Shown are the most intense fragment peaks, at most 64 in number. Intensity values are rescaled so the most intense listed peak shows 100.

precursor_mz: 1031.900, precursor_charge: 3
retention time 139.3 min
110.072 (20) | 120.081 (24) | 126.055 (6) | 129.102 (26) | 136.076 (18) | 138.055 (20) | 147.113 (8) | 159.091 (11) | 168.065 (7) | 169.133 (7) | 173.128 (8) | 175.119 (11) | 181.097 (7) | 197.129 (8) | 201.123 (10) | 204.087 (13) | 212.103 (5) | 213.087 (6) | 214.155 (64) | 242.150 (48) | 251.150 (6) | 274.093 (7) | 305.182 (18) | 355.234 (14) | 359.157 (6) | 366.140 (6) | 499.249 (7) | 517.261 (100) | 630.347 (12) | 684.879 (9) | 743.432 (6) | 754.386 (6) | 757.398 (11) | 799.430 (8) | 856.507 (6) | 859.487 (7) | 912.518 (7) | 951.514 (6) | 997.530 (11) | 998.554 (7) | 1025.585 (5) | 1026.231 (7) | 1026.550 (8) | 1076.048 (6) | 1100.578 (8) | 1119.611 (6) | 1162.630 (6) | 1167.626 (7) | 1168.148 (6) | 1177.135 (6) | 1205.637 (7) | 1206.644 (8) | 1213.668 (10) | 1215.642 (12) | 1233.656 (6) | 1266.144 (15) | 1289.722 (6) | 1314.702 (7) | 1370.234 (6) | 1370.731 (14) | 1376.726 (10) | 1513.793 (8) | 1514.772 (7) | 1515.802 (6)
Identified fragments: 147.113 = y1 +K; 305.182 = y3 +SA; 517.261 = y5 +PD; 630.347 = y6 +I; 743.432 = y7 +L; 856.507 = y8 +L; 1100.578 = y10 +DE; 1213.668 = y11 +I; 1376.726 = y12 +Y; 1513.793 = y13 +H; 757.398 = y13^2; 1205.637 = y22^2; 1370.234 = y25^2 +SNK; 951.514 = y26^3 +I; 242.150 = b2 +(+57.02)-AI; 355.234 = b3 +I; 799.430 = b7; 912.518 = b8 +I; 684.879 = b13^2; 859.487 = b16^2 +VIH; 129.102 = y1-H2O; 201.123 = y2-NH3; 499.249 = y5-H2O; 1167.626 = b21-NH3^2; 214.155 = a2; 1026.231 = precursor-NH3^3; 213.087 = int PD; 251.150 = int IH; 110.072 = immonium H; 136.076 = immonium Y; 1370.731 = y25^2 13C
Ranked matches:
1. (+57.02)-AIISNKDILATNGVIHYIDELLIPDSAK - 0.70
2. another sequence or form - 0.30

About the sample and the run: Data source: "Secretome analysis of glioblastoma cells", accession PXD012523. The biological material was derived from Homo sapiens. Digestion protease: trypsin. Acquisition details: instrument Q Exactive, fragmentation HCD.